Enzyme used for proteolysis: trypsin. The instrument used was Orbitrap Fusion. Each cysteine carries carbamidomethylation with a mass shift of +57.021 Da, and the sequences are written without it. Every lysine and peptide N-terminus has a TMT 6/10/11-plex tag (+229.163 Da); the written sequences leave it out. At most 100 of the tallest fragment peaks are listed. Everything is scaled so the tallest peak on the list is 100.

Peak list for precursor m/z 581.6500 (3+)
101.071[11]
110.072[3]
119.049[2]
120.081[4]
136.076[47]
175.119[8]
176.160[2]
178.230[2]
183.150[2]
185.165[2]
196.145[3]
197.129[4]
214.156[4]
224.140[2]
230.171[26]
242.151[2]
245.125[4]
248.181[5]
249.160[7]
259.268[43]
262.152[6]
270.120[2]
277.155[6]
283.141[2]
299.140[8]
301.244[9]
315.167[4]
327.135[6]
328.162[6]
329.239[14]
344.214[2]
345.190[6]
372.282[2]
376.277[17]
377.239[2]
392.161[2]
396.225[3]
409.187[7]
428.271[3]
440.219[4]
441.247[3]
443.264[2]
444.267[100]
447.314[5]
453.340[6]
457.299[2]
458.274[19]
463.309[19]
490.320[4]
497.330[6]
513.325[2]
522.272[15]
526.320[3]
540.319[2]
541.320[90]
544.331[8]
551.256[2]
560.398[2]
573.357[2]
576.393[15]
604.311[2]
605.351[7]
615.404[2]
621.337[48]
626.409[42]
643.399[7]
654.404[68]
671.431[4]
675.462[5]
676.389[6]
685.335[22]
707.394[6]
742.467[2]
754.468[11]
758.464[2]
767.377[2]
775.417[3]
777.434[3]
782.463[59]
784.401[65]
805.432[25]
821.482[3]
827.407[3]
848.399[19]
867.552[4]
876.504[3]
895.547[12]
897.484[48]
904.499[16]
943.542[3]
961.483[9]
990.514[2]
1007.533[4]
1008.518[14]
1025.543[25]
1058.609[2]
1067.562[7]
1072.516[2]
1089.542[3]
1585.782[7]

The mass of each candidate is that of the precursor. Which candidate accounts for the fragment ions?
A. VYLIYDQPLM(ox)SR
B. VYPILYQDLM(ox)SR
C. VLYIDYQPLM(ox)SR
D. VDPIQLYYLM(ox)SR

Candidate D, VDPIQLYYLM(ox)SR. The number of matched b and y ions is 5 for A, 5 for B, 5 for C and 15 for D.

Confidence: secure, 99%
Annotated peaks: 101.071 is imm Q | 136.076 is imm Y | 175.119 is y_1 | 214.156 is int(IQ-28) | 230.171 is tag ion | 242.151 is int(IQ) | 245.125 is y_2-17 | 249.160 is int(LY-28) | 262.152 is y_2 | 277.155 is int(LY) | 299.140 is int(YY-28) | 301.244 is a_1 | 327.135 is int(YY) | 329.239 is b_1 | 345.190 is y_3-64 | 392.161 is y_3-17 | 409.187 is y_3 | 440.219 is int(LYY) | 444.267 is b_2 | 458.274 is y_4-64 | 513.325 is a_3 | 522.272 is y_4 | 541.320 is b_3 | 621.337 is y_5-64 | 626.409 is a_4 | 654.404 is b_4 | 685.335 is y_5 | 754.468 is a_5 | 782.463 is b_5 | 784.401 is y_6-64 | 848.399 is y_6 | 867.552 is a_6 | 895.547 is b_6 | 897.484 is y_7-64 | 961.483 is y_7 | 1025.543 is y_8-64 | 1058.609 is b_7 | 1072.516 is y_8-17 | 1089.542 is y_8